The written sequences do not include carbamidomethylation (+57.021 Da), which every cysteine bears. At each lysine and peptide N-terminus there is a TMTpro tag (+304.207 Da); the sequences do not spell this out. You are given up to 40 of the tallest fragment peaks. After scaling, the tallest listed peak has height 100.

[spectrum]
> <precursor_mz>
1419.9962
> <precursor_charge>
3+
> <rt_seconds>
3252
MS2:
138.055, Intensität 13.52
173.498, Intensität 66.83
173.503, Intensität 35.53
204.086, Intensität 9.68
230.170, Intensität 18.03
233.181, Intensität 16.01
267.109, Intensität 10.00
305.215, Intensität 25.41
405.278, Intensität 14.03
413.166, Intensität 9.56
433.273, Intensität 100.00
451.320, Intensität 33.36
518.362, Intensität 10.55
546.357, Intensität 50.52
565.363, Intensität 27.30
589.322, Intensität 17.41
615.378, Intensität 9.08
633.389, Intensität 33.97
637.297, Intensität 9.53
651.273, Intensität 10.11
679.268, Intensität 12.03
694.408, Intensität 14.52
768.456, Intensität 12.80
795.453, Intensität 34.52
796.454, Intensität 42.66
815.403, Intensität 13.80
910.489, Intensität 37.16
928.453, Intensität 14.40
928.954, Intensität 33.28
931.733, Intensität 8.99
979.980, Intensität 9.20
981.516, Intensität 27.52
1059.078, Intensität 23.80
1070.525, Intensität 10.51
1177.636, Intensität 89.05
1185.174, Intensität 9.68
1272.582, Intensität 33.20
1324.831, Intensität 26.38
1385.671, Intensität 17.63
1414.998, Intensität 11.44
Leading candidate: QISYNCSDLEQSNVTEETPEGEEHPVADTENK [0.99]
Modified residues: only the fixed ones
Formula: C165[13C]14H279N43[15N]4O70S
Monoisotopic mass: 4256.9789 Da
Precursor mass error: -2.8 ppm
Share of listed intensity explained: 70%
Bonds covered: 16 of 31
Protein match: SERPINE1 mRNA-binding protein 1 (Serbp1, Q6AXS5)
Assigned peaks: internal EH (267.109); whole tag (305.215); a1 (405.278); internal PEGE (413.166); b1 (433.273); y1 (451.320); a2 (518.362); b2 (546.357); y2 (565.363); y8^2+ (589.322); b3-H2O (615.378); b3 (633.389); internal PEGEEH (679.268); y3 (694.408); a4 (768.456); y4 (795.453); b4 (796.454); y12^2+ (815.403); b5 (910.489); y14^2+ (928.453); y6 (981.516); b6 (1070.525); y8 (1177.636); b8 (1272.582); b9 (1385.671)

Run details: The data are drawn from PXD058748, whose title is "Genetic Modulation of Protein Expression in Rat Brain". Sample origin: Rattus norvegicus. Experimental condition: material: whole brain. Proteins were digested with trypsin. The mass spectrometer used was Orbitrap Fusion, with HCD as the fragmentation method.